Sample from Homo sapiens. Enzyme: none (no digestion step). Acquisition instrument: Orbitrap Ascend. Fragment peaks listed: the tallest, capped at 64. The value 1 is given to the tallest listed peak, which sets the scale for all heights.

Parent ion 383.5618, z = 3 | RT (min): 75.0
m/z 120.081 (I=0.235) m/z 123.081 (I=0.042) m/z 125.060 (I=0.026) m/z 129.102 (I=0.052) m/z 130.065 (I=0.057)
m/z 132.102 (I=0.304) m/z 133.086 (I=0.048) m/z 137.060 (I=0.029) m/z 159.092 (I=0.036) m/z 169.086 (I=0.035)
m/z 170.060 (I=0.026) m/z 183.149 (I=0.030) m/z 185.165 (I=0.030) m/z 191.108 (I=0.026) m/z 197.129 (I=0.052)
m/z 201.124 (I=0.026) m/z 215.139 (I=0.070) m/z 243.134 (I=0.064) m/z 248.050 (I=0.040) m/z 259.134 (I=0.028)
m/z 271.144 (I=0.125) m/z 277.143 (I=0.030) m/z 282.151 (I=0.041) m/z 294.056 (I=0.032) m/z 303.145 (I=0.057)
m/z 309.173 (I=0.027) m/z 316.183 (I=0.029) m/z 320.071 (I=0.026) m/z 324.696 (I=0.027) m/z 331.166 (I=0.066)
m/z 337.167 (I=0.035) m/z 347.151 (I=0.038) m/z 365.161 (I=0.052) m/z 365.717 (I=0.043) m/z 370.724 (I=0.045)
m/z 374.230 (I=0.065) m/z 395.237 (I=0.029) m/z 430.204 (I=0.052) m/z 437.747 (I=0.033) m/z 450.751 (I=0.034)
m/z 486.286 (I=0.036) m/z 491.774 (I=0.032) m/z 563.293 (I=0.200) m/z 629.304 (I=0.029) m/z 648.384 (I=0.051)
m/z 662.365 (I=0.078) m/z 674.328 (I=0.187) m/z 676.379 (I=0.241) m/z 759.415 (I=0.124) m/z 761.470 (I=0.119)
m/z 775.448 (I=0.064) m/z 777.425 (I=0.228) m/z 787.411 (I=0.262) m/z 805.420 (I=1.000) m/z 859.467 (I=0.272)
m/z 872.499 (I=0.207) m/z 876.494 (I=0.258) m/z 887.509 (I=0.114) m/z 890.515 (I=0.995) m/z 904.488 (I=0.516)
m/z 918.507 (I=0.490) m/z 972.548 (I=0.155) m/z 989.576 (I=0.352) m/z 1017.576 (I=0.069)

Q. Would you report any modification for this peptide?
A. Nope.

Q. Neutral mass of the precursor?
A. The calculation (m/z − 1.00728) × 3 returns 1147.664 Da.

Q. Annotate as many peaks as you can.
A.
- y1 +L, 132.10
- b4, 563.29
- b4^2+, 282.15
- b5 +L, 676.38
- b6 +E, 805.42
- b7 +I, 918.51
- b8 +V, 1017.58
- b2-17, 303.15
- b6-18, 787.41
- b7-18^2+, 450.75
- a5, 648.38
- a6, 777.43
- a7, 890.52
- a8, 989.58

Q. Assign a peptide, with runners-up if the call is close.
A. YRKDLEIVL
Posterior probability: 0.99

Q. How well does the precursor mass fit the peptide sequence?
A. A theoretical m/z of 383.5606 puts the error at +3.0 ppm.

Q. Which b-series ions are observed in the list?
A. b4, b5, b6, b7 and b8.

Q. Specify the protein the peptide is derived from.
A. Calretinin (CALB2, P22676), residues 257 to 265.

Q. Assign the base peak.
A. That peak, m/z 805.420, is b6: the first 6 residues (YRKDLE), charge 1+.